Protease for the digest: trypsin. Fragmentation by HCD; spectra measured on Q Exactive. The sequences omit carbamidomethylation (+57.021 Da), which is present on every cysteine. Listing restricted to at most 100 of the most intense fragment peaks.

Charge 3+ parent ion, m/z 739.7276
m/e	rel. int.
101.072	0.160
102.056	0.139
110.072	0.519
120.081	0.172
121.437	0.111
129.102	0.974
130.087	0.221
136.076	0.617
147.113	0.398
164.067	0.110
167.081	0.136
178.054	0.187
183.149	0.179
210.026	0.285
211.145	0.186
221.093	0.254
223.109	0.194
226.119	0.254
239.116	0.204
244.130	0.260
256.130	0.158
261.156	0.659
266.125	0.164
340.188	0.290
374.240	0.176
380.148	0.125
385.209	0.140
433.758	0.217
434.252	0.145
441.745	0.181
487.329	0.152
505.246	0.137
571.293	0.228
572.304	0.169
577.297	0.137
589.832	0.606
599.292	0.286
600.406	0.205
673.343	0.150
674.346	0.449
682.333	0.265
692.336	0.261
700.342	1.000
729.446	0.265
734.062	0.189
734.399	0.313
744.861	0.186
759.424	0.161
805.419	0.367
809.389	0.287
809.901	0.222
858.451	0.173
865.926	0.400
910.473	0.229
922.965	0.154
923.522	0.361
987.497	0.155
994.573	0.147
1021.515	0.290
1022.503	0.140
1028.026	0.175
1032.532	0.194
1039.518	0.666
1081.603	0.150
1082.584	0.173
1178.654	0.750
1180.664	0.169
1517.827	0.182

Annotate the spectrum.
y(1) at 147.113; y(2) at 261.156; y(3) at 374.240; y(4) at 487.329; y(5) at 600.406; y(6) at 729.446; y(7)++ at 433.758; y(8) at 923.522; y(9) at 994.573; y(10) at 1081.603; y(11) at 1178.654; y(11)++ at 589.832; y(14) at 1517.827; y(14)++ at 759.424; b(2) at 221.093; b(5) at 599.292; b(6) at 700.342; b(8) at 910.473; b(9) at 1039.518; b(14)++ at 744.861; b(15)++ at 809.389; b(16)++ at 865.926; y(1)-H2O at 129.102; y(1)-NH3 at 130.087; y(2)-NH3 at 244.130; b(6)-H2O at 682.333; b(9)-H2O at 1021.515; b(9)-NH3 at 1022.503; precursor-NH3+++ at 734.062; int(PL-CO) at 183.149; int(PL) at 211.145; int(HT) at 239.116; int(PSA) at 256.130; int(QH) at 266.125; int(PLE) at 340.188; Imm-Q at 101.072; Imm-E at 102.056; Imm-H at 110.072; Imm-Y at 136.076; precursor-NH3+++ M+1 at 734.399

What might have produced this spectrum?
YGLQHTPLEPSAGHELLLNK
Match confidence: 99%

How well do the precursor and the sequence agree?
+0.9 ppm, based on a calculated m/z of 739.7269.

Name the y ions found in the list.
y1, y2, y3, y4, y5, y6, y7, y8, y9, y10, y11 and y14.

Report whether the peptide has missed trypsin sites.
Count: 0.

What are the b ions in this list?
b2, b5, b6, b8, b9, b14, b15 and b16.